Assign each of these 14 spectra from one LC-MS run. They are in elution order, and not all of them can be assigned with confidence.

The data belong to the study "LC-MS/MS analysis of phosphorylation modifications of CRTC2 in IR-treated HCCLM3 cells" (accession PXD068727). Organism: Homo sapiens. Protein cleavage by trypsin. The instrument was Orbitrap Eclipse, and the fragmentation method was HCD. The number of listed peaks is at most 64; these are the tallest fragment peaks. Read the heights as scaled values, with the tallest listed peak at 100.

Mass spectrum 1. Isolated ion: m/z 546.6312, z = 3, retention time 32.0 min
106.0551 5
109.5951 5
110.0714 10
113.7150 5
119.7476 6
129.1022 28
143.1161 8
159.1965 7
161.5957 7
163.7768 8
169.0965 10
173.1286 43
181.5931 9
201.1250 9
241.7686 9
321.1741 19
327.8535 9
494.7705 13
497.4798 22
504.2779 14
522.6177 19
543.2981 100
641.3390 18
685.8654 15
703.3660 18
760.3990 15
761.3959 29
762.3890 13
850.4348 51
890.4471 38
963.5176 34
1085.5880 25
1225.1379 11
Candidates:
* APVFHPPIHHSLER at M+1 (prob. 0.90)
Mods: none
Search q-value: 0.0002
Fragment annotation: y4 (504.28); y5 (641.34); y5^2 (321.17); y8^2 (494.77); y9 (1085.59); y9^2 (543.30); y13^3 (522.62); b2 (169.10); imm. H (110.07)

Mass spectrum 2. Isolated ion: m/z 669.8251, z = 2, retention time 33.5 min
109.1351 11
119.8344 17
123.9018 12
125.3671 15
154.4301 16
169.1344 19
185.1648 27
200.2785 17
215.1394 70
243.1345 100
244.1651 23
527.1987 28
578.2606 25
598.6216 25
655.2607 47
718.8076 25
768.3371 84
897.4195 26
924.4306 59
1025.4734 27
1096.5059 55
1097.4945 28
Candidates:
* IEATGVIQSC[+119.0041]AK (prob. 0.85)
Mods: cysteinylation on C10
Precursor error: +2.8 ppm
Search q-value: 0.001
Fragment annotation: y4 (527.20); y5 (655.26); y6 (768.34); y8 (924.43); y9 (1025.47); y10 (1096.51); b2 (243.13); a2 (215.14)

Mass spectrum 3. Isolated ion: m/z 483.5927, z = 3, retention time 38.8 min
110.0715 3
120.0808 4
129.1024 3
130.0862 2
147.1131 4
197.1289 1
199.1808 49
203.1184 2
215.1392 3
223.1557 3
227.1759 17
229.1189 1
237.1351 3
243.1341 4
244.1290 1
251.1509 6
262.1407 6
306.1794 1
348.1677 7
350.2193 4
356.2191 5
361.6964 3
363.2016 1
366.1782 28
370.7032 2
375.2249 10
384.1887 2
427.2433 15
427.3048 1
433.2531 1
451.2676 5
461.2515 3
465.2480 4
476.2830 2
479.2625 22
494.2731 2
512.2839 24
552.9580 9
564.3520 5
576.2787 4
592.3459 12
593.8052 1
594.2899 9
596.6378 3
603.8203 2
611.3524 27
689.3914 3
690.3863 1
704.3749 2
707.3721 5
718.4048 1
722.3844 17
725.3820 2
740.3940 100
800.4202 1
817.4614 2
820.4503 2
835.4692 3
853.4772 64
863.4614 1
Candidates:
* LTAPELDIDANFK at M+2 (prob. 0.75)
Fragment annotation: y1 (147.11); y4 (479.26); y5 (594.29); y6 (707.37); b2 (215.14); b7 (740.39); b8 (853.48); y1-18 (129.10); y1-17 (130.09); y4-18 (461.25); y5-18 (576.28); b2-18 (197.13); internal LD (229.12); internal EL (243.13); imm. F (120.08)

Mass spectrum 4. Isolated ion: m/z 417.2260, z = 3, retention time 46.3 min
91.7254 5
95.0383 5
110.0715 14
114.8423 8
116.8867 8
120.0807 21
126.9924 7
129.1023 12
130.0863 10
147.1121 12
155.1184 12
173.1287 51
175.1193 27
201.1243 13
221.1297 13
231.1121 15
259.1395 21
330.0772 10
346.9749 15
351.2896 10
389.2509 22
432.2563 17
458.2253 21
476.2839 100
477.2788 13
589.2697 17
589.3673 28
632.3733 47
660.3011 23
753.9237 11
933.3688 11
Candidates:
* KAEEMALSLTR at M+1 (prob. 0.99)
Mods: none
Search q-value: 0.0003
Fragment annotation: y1 (175.12); y3 (389.25); y4 (476.28); y5 (589.37); b4 (458.23); b5 (589.27); b6 (660.30); y2-17 (259.14); internal LS-28 (173.13); internal LS (201.12)

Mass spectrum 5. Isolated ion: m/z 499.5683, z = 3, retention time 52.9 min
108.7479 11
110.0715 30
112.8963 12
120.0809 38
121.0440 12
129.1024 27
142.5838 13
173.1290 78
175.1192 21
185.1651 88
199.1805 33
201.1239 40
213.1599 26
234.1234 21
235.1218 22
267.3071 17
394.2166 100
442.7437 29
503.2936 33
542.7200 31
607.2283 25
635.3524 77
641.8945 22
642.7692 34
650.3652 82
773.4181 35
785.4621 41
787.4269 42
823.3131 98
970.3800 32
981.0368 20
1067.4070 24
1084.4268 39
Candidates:
* VLSLNFSEC[+119.0041]HTK (prob. 0.40)
Fragment annotation: y4 (607.23); y6 (823.31); y7 (970.38); y8 (1084.43); y8^2 (542.72); y10^2 (642.77); b2 (213.16); y1-18 (129.10); y8-17 (1067.41); a2 (185.17); imm. H (110.07); imm. F (120.08)

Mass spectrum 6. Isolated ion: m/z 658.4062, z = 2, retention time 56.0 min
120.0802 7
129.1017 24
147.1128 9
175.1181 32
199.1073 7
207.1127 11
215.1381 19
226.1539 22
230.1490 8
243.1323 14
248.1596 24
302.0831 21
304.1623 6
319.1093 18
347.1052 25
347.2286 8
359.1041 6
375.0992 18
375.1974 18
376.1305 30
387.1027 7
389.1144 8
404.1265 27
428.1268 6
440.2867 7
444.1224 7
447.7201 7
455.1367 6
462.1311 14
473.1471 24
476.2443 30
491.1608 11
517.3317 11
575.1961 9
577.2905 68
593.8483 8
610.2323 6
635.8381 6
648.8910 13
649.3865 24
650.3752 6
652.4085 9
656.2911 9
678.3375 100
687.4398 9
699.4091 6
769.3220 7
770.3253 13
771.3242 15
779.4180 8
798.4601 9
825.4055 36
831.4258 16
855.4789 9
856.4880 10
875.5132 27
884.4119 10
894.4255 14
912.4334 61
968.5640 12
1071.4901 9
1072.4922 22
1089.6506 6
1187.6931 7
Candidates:
* KPTISTAVGLVTK at M+1 (prob. 0.99)
Mods: none
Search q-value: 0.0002
Fragment annotation: y1 (147.11); y2 (248.16); y3 (347.23); y5 (517.33); y7 (687.44); y9 (875.51); y11 (1089.65); y12^2 (593.85); b2 (226.15); b4 (440.29); b7 (699.41); b8 (798.46); b9 (855.48); b10 (968.56); y1-18 (129.10); y2-18 (230.15); parent-18^2 (648.89); parent-17^2 (649.39); b9+i (856.49)

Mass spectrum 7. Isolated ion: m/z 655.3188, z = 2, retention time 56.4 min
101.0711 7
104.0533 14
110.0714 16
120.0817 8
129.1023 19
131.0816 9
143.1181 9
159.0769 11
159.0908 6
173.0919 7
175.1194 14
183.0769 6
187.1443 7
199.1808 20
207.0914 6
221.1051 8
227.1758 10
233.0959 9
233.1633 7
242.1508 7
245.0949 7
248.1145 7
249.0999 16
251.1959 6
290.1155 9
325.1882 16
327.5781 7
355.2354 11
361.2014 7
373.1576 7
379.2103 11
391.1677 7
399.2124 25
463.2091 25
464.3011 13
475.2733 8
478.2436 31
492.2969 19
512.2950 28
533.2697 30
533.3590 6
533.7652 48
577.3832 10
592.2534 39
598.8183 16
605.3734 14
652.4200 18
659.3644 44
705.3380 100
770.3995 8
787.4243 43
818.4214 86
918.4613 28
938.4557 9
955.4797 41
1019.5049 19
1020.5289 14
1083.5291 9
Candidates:
* SAMTMQFISHR at M+1 (prob. 0.99)
Mods: none
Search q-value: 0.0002
Fragment annotation: y1 (175.12); y3 (399.21); y4 (512.30); y5 (659.36); y6 (787.42); y7 (918.46); y8 (1019.50); b2 (159.08); b3 (290.12); b4 (391.17); y6-17 (770.40); b4-18 (373.16); a2 (131.08); imm. Q (101.07); imm. M (104.05); imm. H (110.07); imm. F (120.08)

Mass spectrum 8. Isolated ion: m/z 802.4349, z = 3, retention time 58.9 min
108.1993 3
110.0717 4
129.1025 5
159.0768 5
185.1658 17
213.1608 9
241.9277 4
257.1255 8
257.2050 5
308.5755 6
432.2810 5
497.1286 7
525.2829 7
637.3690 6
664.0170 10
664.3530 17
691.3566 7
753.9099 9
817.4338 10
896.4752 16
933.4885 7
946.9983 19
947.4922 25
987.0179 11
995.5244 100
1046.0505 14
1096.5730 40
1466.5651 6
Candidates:
* LVTTPTGTQATYTRPTVSPSIGR at M+1 (prob. 0.90)
Mods: none
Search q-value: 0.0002
Fragment annotation: y15^2 (817.43); y17^2 (896.48); y18^2 (947.00); y19^2 (995.52); y20^2 (1046.05); y21^2 (1096.57); b2 (213.16); b19^2 (987.02); a2 (185.17); internal TG (159.08); y18^2+i (947.49)

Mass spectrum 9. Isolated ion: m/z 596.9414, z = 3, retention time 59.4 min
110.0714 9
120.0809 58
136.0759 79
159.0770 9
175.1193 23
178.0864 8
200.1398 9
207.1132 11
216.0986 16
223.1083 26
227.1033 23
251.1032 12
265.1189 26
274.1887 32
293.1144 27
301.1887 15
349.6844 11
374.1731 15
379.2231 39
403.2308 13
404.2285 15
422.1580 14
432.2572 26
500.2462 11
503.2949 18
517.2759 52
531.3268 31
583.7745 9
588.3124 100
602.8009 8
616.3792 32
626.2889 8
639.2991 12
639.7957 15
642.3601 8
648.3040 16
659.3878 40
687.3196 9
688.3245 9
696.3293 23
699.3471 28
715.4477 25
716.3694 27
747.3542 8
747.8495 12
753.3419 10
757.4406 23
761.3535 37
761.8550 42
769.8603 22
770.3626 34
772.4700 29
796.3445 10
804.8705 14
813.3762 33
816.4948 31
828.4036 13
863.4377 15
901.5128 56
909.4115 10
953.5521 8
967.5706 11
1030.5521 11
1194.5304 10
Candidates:
* YSFC[+119.0041]TDHTVLVQTR (prob. 0.85)
Mods: cysteinylation on C4
Precursor error: +2.9 ppm
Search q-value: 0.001
Fragment annotation: y1 (175.12); y3 (404.23); y4 (503.29); y5 (616.38); y6 (715.45); y7 (816.49); y8 (953.55); y11^2 (696.33); y12^2 (769.86); y13^2 (813.38); b2 (251.10); y11-18^2 (687.32); y12-17^2 (761.35); y13-17^2 (804.87); a2 (223.11); imm. H (110.07); imm. F (120.08); imm. Y (136.08); y12-17^2+i (761.86); y12^2+i (770.36)

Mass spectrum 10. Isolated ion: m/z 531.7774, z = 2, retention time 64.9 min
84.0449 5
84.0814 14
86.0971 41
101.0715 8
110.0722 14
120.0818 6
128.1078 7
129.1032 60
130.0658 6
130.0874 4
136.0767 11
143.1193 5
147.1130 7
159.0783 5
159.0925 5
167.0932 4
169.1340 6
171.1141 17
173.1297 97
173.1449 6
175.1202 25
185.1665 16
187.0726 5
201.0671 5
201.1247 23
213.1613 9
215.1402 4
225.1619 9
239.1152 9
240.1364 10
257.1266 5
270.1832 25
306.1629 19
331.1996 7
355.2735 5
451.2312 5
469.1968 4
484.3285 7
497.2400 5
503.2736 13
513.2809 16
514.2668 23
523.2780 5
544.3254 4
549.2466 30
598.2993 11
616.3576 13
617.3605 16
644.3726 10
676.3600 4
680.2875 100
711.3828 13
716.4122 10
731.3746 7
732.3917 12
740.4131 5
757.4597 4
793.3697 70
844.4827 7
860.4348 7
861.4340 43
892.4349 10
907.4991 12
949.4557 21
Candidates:
* LGVIMNEMR (prob. 0.99)
Mods: none
Precursor error: +3.8 ppm
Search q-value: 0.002
Fragment annotation: y1 (175.12); y2 (306.16); y4 (549.25); y5 (680.29); y6 (793.37); y7 (892.43); y8 (949.46); b2 (171.11); b3 (270.18); a2 (143.12); imm. E-18 (84.04); imm. L/I (86.10)

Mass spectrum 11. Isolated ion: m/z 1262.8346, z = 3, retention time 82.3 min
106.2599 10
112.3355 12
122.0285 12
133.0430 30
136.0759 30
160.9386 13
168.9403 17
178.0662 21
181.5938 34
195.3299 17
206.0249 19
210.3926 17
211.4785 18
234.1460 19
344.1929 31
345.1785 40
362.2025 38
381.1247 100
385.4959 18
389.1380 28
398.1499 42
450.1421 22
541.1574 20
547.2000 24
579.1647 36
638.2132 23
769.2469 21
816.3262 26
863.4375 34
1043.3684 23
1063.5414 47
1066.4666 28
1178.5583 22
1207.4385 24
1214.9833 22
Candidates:
* YGC[+57.0215]C[+57.0215]PMPNATC[+57.0215]C[+57.0215]SDHLHC[+57.0215]C[+57.0215]PQDTVC[+57.0215]DLIQSK at M+2 (prob. 0.65)
* YGC[+57.0215]C[+57.0215]PMPN[+0.9840]ATC[+57.0215]C[+57.0215]SDHLHC[+57.0215]C[+57.0215]PQDTVC[+57.0215]DLIQSK at M+1 (prob. 0.15)
Either deamidation, or the instrument picked a heavier isotope.
Fragment annotation, taking the likeliest candidate: y2 (234.15); y3 (362.20); y7 (863.44); y9 (1063.54); y10 (1178.56); b3 (381.12); b4 (541.16); b5 (638.21); b6 (769.25); y3-18 (344.19); y3-17 (345.18); imm. C(cam) (133.04); imm. Y (136.08)

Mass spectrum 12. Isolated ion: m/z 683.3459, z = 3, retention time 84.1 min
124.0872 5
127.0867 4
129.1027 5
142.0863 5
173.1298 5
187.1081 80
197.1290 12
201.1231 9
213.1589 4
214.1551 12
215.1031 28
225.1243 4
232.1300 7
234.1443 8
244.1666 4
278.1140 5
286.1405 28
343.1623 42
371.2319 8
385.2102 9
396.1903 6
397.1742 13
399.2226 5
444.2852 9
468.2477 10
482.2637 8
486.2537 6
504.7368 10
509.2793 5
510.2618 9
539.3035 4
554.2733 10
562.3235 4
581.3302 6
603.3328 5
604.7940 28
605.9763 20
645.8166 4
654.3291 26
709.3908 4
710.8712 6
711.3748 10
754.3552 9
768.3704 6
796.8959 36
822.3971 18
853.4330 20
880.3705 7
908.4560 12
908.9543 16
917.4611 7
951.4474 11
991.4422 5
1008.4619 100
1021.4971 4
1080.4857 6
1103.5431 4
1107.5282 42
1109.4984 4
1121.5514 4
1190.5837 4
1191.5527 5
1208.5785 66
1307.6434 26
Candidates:
* DVQIGDIVTVGEC[+119.0041]RPLSK (prob. 0.85)
Mods: cysteinylation on C13
Precursor error: +3.9 ppm
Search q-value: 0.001
Fragment annotation: y2 (234.14); y4 (444.29); y6 (822.40); y7 (951.45); y8 (1008.46); y8^2 (504.74); y9 (1107.53); y9^2 (554.27); y10 (1208.58); y10^2 (604.79); y11 (1307.64); y11^2 (654.33); y12^2 (710.87); y13^2 (768.37); y14^2 (796.90); y15^2 (853.43); y16^2 (917.46); b2 (215.10); b3 (343.16); y1-18 (129.10); y8-17 (991.44); y10-18 (1190.58); y10-17 (1191.55); y11-17^2 (645.82); y16-18^2 (908.46); y16-17^2 (908.95); a2 (187.11); internal VT-28 (173.13); internal VT (201.12); internal IV (213.16); internal IGD (286.14); internal GDIV (385.21); internal IGDI (399.22); y12^2+i (711.37)

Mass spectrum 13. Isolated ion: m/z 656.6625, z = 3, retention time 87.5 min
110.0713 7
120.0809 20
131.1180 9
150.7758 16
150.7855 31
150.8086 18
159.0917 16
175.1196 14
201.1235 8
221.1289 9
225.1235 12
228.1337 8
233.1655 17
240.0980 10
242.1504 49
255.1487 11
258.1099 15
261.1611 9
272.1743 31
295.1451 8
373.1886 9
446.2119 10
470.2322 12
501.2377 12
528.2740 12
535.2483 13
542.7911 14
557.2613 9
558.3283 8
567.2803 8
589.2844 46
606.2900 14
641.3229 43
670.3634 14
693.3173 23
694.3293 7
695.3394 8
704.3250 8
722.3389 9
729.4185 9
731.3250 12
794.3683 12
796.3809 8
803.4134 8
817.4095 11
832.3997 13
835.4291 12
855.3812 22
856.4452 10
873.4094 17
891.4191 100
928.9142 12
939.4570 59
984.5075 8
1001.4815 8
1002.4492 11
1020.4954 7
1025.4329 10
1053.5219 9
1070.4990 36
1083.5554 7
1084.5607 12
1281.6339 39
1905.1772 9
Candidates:
* ATFSDSLLIQPTSAGSTDR at M+1 (prob. 0.90)
Mods: none
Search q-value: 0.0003
Fragment annotation: y1 (175.12); y5 (535.25); y6 (606.29); y7 (693.32); y8 (794.37); y9 (891.42); y9^2 (446.21); b7 (722.34); b8 (835.43); y3-18 (373.19); y9-18 (873.41); y10-17 (1002.45); y10-18^2 (501.24); b7-18 (704.33); b8-18 (817.41); imm. F (120.08)

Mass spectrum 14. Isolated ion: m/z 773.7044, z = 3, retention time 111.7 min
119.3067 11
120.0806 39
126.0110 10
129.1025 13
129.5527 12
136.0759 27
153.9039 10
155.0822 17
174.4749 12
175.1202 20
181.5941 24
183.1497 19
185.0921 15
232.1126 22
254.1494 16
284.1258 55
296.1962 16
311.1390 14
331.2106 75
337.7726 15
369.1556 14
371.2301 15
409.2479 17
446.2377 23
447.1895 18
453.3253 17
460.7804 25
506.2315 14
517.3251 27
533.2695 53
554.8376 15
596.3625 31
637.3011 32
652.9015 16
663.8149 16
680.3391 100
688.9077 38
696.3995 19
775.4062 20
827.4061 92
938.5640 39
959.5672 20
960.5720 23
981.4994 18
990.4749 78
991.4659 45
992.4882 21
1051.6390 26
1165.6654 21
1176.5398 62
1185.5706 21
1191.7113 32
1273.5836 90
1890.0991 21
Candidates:
* MGSLLAATTEAPGEYFFSDGVR (prob. 0.90)
Mods: none
Precursor error: +1.1 ppm
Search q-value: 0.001
Fragment annotation: y1 (175.12); y3 (331.21); y4 (446.24); y5 (533.27); y6 (680.34); y7 (827.41); y8 (990.47); y10 (1176.54); y11 (1273.58); y11^2 (637.30); y12-18^2 (663.81); internal PG (155.08); internal PGE (284.13); internal YF (311.14); internal GSLL (371.23); internal PGEY (447.19); imm. F (120.08); imm. Y (136.08)